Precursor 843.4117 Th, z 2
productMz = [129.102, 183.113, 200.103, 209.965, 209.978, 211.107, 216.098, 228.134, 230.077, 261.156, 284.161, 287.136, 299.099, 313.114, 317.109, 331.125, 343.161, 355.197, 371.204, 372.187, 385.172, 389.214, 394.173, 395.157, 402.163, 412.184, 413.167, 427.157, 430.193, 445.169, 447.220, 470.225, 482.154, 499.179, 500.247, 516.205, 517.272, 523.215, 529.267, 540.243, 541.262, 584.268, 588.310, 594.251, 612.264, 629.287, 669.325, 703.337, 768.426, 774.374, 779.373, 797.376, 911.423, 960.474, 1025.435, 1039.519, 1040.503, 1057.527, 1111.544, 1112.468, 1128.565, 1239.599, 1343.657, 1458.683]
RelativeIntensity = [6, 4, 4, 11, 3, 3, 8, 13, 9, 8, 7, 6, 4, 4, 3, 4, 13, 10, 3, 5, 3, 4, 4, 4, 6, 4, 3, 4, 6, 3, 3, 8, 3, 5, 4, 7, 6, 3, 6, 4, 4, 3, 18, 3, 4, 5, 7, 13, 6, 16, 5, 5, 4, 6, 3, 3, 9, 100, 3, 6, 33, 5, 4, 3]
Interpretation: LNDSQAPK(cm)ADAQQNK (prob. 0.75) or other (prob. 0.25)
Neutral mass: 1684.809 Da
Annotation: y2 at 261.156 | y3 at 389.214 | y4 at 517.272 | y5 at 588.310 | y6 at 703.337 | y7 at 774.374 | y8 at 960.474 | y9 at 1057.527 | y9++ at 529.267 | y10 at 1128.565 | y12 at 1343.657 | y13 at 1458.683 | b2 at 228.134 | b3 at 343.161 | b4 at 430.193 | b6 at 629.287 | y1-H2O at 129.102 | y3-H2O at 371.204 | y3-NH3 at 372.187 | y4-NH3 at 500.247 | y9-H2O at 1039.519 | y9-NH3 at 1040.503 | y10-NH3 at 1111.544 | y11-NH3 at 1239.599 | b2-NH3 at 211.107 | b4-H2O at 412.184 | b4-NH3 at 413.167 | b5-H2O at 540.243 | b6-NH3 at 612.264 | QA internal at 200.103 | SQ internal at 216.098 | ND internal at 230.077 | PK(cm) internal at 284.161 | SQA internal at 287.136 | NDS-H2O internal at 299.099 | DSQ-H2O internal at 313.114 | NDS internal at 317.109 | DSQ internal at 331.125 | APK(cm) internal at 355.197 | DSQA internal at 402.163 | NDSQ internal at 445.169 | PK(cm)AD internal at 470.225 | PK(cm)ADA internal at 541.262 | PK(cm)ADAQ internal at 669.325

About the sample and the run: Organisms in this study: Caenorhabditis elegans and Homo sapiens. Anti-HA co-immunoprecipitation proteomics to find interaction partners of the membrane fluidity regulators AdipoR2 (HA-tagged, stably expressed in HEK293 cells, with or without palmitic acid) and its C. elegans homolog PAQR-2 (endogenously HA-tagged). Tagged samples were compared with untagged controls in two independent rounds per organism. Sample conditions: strain: HEK293; material: cells; extract: anti-HA immunoprecipitate; method: Q Exactive HF, HCD. The digest was prepared with trypsin. Peptides were fragmented with HCD.